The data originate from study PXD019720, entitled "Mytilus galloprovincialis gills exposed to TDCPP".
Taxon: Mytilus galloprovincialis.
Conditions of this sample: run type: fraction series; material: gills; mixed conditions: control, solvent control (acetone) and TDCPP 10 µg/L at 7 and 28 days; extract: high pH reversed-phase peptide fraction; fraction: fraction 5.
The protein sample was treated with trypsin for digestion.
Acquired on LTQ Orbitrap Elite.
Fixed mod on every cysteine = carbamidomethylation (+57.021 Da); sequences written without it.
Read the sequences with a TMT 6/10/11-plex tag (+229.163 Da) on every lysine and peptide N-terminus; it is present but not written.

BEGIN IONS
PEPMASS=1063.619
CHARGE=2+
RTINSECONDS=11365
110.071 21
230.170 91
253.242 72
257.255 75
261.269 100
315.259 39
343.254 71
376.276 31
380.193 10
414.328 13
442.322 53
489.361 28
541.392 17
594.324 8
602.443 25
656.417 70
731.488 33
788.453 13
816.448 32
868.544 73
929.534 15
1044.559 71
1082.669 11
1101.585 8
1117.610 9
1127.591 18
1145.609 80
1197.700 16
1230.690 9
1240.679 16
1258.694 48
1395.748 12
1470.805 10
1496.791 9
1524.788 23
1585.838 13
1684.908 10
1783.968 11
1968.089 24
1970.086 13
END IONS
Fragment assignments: 376.276 y1+; 489.361 y2+; 602.443 y3+; 731.488 y4+; 868.544 y5+; 1082.669 y7+; 1197.700 y8+; 1470.805 y10+; 1585.838 y11+; 1684.908 y12+; 1783.968 y13+; 343.254 b1+; 442.322 b2+; 541.392 b3+; 656.417 b4+; 816.448 b5+; 929.534 b6+; 1044.559 b7+; 1145.609 b8+; 1258.694 b9+; 1395.748 b10+; 1524.788 b11+; 1127.591 b8-H2O+; 1240.679 b9-H2O+; 315.259 a1+; 414.328 a2+; 788.453 a5+; 1117.610 a8+; 1230.690 a9+; 1496.791 a11+; 380.193 internal IHE; 110.071 Imm-H; 230.170 cleaved tag
Shortlist:
- IVVDCIDTIHELLK 99%
Calculated mass: 2125.2223 Da | Matched intensity: 77% | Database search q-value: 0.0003 | Taxon: Mytilus galloprovincialis | Observed mass: 2125.223 Da